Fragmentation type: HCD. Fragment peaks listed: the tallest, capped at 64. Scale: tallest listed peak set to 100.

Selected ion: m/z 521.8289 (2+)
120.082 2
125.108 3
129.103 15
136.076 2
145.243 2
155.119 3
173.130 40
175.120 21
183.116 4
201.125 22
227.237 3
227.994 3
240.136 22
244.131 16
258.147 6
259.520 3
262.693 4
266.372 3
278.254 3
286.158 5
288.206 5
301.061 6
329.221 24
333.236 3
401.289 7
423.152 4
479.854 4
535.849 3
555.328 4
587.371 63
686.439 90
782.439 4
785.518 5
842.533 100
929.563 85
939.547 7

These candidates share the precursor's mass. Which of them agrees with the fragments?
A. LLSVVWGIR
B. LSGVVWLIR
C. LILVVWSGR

Answer: B

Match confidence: confident
Peaks accounted for: 173.130: a(2), 175.120: y(1), 183.116: b(2)-H2O, 201.125: b(2), 240.136: b(3)-H2O, 244.131: SGV internal, 258.147: b(3), 286.158: VW internal, 288.206: y(2), 401.289: y(3), 587.371: y(4), 686.439: y(5), 842.533: y(7), 929.563: y(8)